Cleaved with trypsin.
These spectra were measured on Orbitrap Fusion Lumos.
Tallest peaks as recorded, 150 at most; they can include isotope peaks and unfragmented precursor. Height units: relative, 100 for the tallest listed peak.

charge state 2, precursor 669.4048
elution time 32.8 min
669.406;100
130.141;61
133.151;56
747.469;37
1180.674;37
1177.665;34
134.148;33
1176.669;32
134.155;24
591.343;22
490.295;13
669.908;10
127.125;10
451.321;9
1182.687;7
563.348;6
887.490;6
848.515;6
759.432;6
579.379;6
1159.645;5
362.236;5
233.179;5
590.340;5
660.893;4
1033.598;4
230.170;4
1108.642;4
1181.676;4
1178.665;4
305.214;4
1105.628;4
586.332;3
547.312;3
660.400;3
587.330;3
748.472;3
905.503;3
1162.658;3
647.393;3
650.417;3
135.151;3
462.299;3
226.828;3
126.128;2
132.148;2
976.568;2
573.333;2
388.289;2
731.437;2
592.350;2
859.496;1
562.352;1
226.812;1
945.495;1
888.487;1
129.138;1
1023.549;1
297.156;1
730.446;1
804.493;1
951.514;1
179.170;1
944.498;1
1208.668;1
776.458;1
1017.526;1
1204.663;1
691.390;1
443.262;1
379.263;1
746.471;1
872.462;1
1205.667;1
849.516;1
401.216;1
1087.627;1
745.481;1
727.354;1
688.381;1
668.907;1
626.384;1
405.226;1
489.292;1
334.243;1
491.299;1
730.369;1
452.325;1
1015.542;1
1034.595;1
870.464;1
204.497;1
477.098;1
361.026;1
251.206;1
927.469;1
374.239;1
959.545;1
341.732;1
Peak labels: 669.406 = precursor²⁺; 130.141 = tag reporter; 133.151 = tag reporter; 747.469 = y4; 134.148 = tag reporter; 134.155 = tag reporter; 591.343 = b3; 490.295 = b2; 669.908 = precursor²⁺ iso1; 127.125 = tag reporter; 451.321 = y1; 563.348 = a3; 887.490 = b6; 848.515 = y5; 759.432 = b5; 579.379 = y2; 362.236 = b1; 660.893 = precursor-NH3²⁺; 305.214 = whole tag; 660.400 = precursor-H2O²⁺; 748.472 = y4 iso1; 650.417 = y3; 135.151 = tag reporter; 462.299 = a2; 126.128 = tag reporter; 132.148 = tag reporter; 976.568 = y6; 573.333 = b3-H2O; 731.437 = a5; 592.350 = b3 iso1; 859.496 = a6; 562.352 = y2-NH3; 888.487 = b6 iso1; 129.138 = tag reporter; 297.156 = int PAQ; 730.446 = y4-NH3; 849.516 = y5 iso1; 334.243 = a1; 491.299 = b2 iso1; 452.325 = y1 iso1; 870.464 = b6-NH3; 374.239 = y4²⁺; 959.545 = y6-NH3
Proposed peptide: (+304.21)-GQTPAQK(+304.21)
Conf.: almost certain, 99%
Modified residues: a TMTpro tag on the N-terminus and a TMTpro tag on K7
Formula: C46[13C]14H102N12[15N]4O17
Precursor mass error: -0.7 ppm
Matched intensity: 70%
Bond coverage: 6 of 6
Precursor neutral mass: 1336.795 Da
Order not fixed by the main ion series: none